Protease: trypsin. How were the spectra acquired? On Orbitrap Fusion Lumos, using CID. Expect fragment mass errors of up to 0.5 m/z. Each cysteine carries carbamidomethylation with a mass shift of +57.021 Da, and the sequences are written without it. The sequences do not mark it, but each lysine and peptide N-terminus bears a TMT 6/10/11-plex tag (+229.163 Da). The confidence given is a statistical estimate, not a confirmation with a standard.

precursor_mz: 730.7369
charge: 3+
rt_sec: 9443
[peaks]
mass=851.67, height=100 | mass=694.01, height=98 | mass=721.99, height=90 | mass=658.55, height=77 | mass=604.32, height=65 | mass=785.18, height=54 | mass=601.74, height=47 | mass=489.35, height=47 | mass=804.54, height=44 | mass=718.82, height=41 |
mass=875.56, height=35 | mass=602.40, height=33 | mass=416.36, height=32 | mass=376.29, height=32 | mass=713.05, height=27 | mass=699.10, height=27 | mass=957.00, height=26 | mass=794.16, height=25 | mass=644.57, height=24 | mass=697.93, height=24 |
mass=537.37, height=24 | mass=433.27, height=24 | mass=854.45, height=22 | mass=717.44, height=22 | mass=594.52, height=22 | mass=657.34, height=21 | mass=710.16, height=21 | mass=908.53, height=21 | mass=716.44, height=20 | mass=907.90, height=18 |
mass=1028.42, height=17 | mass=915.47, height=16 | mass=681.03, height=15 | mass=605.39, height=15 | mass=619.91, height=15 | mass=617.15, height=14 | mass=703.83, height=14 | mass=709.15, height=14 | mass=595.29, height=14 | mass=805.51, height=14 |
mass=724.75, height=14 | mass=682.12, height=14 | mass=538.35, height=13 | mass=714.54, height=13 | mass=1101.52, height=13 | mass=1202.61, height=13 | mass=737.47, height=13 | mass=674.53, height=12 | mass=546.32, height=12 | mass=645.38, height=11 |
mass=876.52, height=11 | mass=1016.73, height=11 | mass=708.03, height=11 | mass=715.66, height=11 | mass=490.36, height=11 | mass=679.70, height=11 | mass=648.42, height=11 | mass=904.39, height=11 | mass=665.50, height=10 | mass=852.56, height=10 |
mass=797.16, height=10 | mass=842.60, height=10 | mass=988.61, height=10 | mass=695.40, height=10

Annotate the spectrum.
[(376.29, "y1+"), (489.35, "y2+"), (604.32, "y3+"), (717.44, "y4+"), (804.54, "y5+"), (875.56, "y6+"), (988.61, "y7+"), (716.44, "b4+"), (416.36, "b5++"), (537.37, "b7++"), (1202.61, "b8+"), (601.74, "b8++"), (658.55, "b9++"), (694.01, "b10++"), (737.47, "b11++"), (794.16, "b12++"), (851.67, "b13++"), (907.90, "b14++"), (842.60, "b13-H2O++"), (724.75, "precursor-H2O+++"), (490.36, "y2+ isotope"), (605.39, "y3+ isotope"), (805.51, "y5+ isotope"), (876.52, "y6+ isotope")]

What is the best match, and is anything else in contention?
SRNEDLEEIASIDLK (99%)